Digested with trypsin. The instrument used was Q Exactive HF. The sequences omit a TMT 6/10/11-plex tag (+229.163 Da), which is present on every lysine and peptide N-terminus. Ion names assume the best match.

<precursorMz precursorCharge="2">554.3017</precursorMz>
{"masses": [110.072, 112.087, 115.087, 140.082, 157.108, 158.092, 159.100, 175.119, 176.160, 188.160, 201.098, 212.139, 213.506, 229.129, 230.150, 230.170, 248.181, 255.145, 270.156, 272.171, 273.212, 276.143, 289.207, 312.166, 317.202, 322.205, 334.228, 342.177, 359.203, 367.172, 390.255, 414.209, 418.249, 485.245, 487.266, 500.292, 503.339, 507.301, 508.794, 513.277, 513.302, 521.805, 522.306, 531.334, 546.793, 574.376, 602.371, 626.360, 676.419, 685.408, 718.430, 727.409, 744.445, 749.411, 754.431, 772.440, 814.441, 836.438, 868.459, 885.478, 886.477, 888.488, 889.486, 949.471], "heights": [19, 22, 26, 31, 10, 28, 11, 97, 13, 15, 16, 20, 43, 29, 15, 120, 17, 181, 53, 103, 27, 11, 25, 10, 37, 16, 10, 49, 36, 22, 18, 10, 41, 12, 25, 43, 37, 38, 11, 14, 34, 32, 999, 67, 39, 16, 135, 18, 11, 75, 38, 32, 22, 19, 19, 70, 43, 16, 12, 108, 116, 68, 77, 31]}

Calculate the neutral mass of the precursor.
The expression (m/z − 1.00728) × 2 evaluates to 1106.589 Da.

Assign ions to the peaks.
{"175.119": "y1 +R", "272.171": "y2 +P", "359.203": "y3 +S", "317.202": "b1 +S", "418.249": "b2 +T", "531.334": "b3 +L", "602.371": "b4 +A", "749.411": "b5 +M[Oxidation]", "836.438": "b6 +S", "157.108": "y1-18", "158.092": "y1-17", "255.145": "y2-17", "342.177": "y3-17", "513.277": "y5-64", "626.360": "y6-64", "727.409": "y7-64", "685.408": "b5-64", "772.440": "b6-64", "289.207": "a1", "390.255": "a2", "503.339": "a3", "574.376": "a4", "522.306": "prec-64^2", "112.087": "imm(R-17)", "230.170": "whole tag"}

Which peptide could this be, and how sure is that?
#1 STLAM[Oxidation]SPR	0.99

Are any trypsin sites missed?
Zero missed sites.